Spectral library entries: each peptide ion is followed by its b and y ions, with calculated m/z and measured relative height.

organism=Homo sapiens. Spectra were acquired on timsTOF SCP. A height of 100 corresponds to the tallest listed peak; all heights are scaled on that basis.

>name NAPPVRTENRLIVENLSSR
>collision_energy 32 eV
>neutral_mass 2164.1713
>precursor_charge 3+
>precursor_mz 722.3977
MZ	Abund (%)	Annotation
380.193	100	b4
568.302	76	b10^2
635.362	62	b6
650.870	79	y11^2
736.410	86	b7
804.421	67	y7
865.453	29	b8
917.505	44	y8
//

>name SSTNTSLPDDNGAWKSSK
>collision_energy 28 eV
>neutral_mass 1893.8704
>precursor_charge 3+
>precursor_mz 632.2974
MZ	Abund (%)	Annotation
321.177	57	y3
439.230	65	y8^2
491.210	36	b5
496.743	64	y9^2
554.257	44	y10^2
602.783	100	y11^2
659.325	46	y12^2
691.326	42	b7
702.841	48	y13^2
706.388	39	y6
753.365	49	y14^2
810.387	17	y15^2
860.910	16	y16^2
877.453	28	y8
992.480	8	y9
1204.559	20	y11
//

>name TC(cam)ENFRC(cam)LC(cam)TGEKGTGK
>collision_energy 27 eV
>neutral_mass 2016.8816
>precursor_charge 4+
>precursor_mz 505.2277
MZ	Abund (%)	Annotation
262.086	11	b2
305.182	48	y3
484.689	23	b7^2
490.298	24	y5
619.341	29	y6
676.362	34	y7
683.832	100	y12^2
777.410	41	y8
937.441	36	y9
968.371	32	b7
//

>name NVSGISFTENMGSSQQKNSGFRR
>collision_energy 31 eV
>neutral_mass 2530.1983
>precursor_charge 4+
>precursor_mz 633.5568
MZ	Abund (%)	Annotation
214.119	91	b2
358.172	52	b4
535.310	42	y4
558.288	91	b6
604.318	18	y10^2
647.834	61	y11^2
676.345	81	y12^2
741.865	61	y13^2
798.887	76	y14^2
863.408	74	y15^2
864.480	39	y7
898.418	8	b17^2
913.932	100	y16^2
1030.982	69	y18^2
//

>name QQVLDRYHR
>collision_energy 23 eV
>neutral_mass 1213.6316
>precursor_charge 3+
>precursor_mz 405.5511
MZ	Abund (%)	Annotation
316.175	23	y4^2
373.688	30	y5^2
430.230	100	y6^2
475.241	31	y3
479.764	28	y7^2
543.794	30	y8^2
//

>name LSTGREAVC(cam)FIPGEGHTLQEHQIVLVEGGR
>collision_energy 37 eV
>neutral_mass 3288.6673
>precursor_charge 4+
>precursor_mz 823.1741
MZ	Abund (%)	Annotation
487.740	40	b9^2
515.294	39	b5
517.273	42	y5
554.317	61	y10^2
561.274	33	b10^2
617.816	59	b11^2
630.357	50	y6
644.336	36	b6
666.342	100	b12^2
715.373	37	b7
729.425	31	y7
814.442	8	b8
842.509	20	y8
951.495	8	y17^2
1107.627	39	y10
1234.625	19	b11
//

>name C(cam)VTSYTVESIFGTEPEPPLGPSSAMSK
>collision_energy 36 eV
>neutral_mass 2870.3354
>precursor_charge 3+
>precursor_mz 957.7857
MZ	Abund (%)	Annotation
365.185	70	y3
536.279	100	y11^2
649.326	11	y13^2
707.339	57	y7
811.365	73	b7
1027.440	29	b9
1071.550	37	y11
1140.524	32	b10
1297.646	30	y13
//

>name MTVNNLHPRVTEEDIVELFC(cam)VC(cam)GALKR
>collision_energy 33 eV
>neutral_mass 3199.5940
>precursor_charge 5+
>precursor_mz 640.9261
MZ	Abund (%)	Annotation
272.682	59	y5^2
303.214	41	y2
332.164	42	b3
352.697	41	y6^2
402.231	62	y7^2
416.298	64	y3
482.247	75	y8^2
487.335	41	y4
544.357	100	y5
555.781	99	y9^2
560.250	14	b5
612.323	31	y10^2
676.844	43	y11^2
696.856	23	b12^2
704.387	27	y6
726.379	41	y12^2
761.378	30	b13^2
803.456	26	y7
810.393	27	b7
818.891	37	b14^2
875.433	33	b15^2
963.486	55	y8
1110.555	59	y9
1223.639	19	y10
//

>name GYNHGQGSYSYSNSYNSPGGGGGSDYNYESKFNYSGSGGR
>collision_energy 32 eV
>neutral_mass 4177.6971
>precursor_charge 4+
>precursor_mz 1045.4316
MZ	Abund (%)	Annotation
433.215	48	y5
472.194	100	b4
580.278	34	y11^2
651.263	33	b12^2
657.274	63	b6
683.311	38	y7
708.284	60	b13^2
714.295	60	b7
726.331	43	y13^2
751.800	43	b14^2
833.332	68	b15^2
864.884	52	y15^2
890.353	44	b16^2
922.398	46	y16^2
933.869	57	b17^2
944.422	28	y9
964.391	32	b9
982.396	18	b18^2
1096.439	33	b22^2
1156.994	57	y23^2
1200.510	43	y24^2
//